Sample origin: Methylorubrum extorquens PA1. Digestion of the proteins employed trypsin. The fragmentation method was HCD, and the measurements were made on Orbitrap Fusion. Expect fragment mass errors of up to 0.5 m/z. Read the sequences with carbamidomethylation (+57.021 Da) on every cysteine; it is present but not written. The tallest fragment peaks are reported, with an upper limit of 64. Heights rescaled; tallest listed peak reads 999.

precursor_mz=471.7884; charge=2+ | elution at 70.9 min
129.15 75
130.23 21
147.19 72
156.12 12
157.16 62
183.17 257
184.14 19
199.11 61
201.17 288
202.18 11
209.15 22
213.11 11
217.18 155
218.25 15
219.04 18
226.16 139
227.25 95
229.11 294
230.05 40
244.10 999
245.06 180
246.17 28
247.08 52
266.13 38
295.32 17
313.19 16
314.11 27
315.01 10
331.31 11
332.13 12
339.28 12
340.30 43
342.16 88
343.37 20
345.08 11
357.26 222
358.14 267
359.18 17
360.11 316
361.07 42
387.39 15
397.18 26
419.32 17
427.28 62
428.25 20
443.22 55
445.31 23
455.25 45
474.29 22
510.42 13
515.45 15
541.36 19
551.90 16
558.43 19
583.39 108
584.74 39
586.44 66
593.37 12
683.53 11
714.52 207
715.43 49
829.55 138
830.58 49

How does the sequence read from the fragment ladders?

Precursor: m/z 471.7884; charge: 2+; neutral mass: 941.562 Da.

y ladder (C-terminus first), start = water + proton (19.018):
y1 147.19: +128.17 = K/Q
y2 244.10: +96.91 = P
y3 357.26: +113.16 = L/I
y5 583.39: +226.13 = possibly E + P, or L/I + L/I
y6 714.52: +131.13 = M
y7 829.55: +115.03 = D
Going from the last y ion to the whole peptide (MH+): 113.02 = L/I

b-ion ladder, read starting at the N-terminus, from a single proton (1.007):
b2 229.11: +228.10 = possibly D + L/I, or E + V, or M + P, or N + N
b3 360.11: +131.00 = M
b5 586.44: +226.33 = possibly E + P, or L/I + L/I
Spacing between the final b ion and MH+ minus water: 338.12 = a gap, left open

Result: LDM<gap 226.33>LP(K/Q), incomplete where a mass is shown. Any L could be I.

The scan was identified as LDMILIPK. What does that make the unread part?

- IL: calculated 226.168, observed 226.33
Peptide mass: 941.562 Da (calculated).

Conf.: 0.99
Explained peaks: y1-H2O (129.15) | y1 (147.19) | a2 (201.17) | y2-H2O (226.16) | b2 (229.11) | y2 (244.10) | y3-NH3 (340.30) | b3-H2O (342.16) | y3 (357.26) | y6²⁺ (358.14) | b3 (360.11) | b3+i (361.07) | a4 (445.31) | b4-H2O (455.25) | y5 (583.39) | b5 (586.44) | y6 (714.52) | y6+i (715.43) | y7 (829.55) | y7+i (830.58)